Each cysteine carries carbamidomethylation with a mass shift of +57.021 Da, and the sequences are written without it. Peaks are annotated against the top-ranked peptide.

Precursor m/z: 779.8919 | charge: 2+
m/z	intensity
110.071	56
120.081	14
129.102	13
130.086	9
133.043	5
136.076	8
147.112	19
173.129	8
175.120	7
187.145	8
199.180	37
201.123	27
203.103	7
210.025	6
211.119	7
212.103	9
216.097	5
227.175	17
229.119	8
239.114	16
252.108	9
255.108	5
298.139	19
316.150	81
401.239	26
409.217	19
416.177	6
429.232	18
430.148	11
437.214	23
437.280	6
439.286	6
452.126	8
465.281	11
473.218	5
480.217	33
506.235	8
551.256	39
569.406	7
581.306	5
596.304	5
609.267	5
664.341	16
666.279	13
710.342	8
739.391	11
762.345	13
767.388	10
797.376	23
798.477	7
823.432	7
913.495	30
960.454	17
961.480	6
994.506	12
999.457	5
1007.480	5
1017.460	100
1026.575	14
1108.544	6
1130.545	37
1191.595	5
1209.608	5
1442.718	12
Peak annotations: 175.120 (y1 +R), 409.217 (y3 +SF), 581.306 (y5 +TA), 710.342 (y6 +E), 797.376 (y7 +S), 1017.460 (y9 +GY), 1130.545 (y10 +L), 201.123 (b2 +IS), 316.150 (b3 +D), 429.232 (b4 +I), 999.457 (y9-H2O), 298.139 (b3-H2O), 173.129 (a2), 401.239 (a4), 120.081 (F immonium), 136.076 (Y immonium)
Putative IDs:
- ISDILGYSETASFR	99%
Modified residues: none
Molecular formula: C69H107N17O24
Calculated monoisotopic mass: 1557.7675 Da
Intensity explained: 41%
Backbone bonds with an ion: 9 of 13
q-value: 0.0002
Observed mass: 1557.769 Da

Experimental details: Enzyme: trypsin. Instrument = Orbitrap Fusion. Where isotope peaks gave a fragment's charge, it was converted to its singly charged m/z.